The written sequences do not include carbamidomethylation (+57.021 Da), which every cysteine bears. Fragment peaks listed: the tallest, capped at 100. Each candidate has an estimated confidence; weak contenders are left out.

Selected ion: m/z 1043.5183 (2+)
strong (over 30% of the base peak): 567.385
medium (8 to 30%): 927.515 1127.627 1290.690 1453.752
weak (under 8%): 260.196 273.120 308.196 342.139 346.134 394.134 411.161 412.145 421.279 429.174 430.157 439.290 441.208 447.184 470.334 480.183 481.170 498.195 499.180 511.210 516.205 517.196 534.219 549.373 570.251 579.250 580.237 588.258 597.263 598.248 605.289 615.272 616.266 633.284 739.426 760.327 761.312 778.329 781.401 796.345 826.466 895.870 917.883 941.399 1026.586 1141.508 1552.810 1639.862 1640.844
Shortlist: {"SSNGTSVYYTVTSGDPPLLK": "very strong, 99%"}
PTMs: none
Calculated monoisotopic mass: 2085.0266 Da
Precursor mass error: -2.2 ppm
Matched intensity: 75%
Bonds covered: 13 of 19
Protein's organism: Homo sapiens
Order taken from the database: S1-G4, G14-D15, P17-L18, L19-K20
Fragment assignments:
* 260.196 = y2
* 470.334 = y4
* 567.385 = y5
* 739.426 = y7
* 826.466 = y8
* 927.515 = y9
* 1026.586 = y10
* 1127.627 = y11
* 1290.690 = y12
* 1453.752 = y13
* 1552.810 = y14
* 1639.862 = y15
* 346.134 = b4
* 447.184 = b5
* 534.219 = b6
* 633.284 = b7
* 796.345 = b8
* 429.174 = b5-H2O
* 430.157 = b5-NH3
* 516.205 = b6-H2O
* 615.272 = b7-H2O
* 778.329 = b8-H2O
* 941.399 = b9-H2O
* 1141.508 = b11-H2O
* 605.289 = a7
* 273.120 = internal-NGT
* 308.196 = internal-PPL
* 421.279 = internal-PPLL

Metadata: The sample under study is from Homo sapiens. The method of fragmentation was HCD.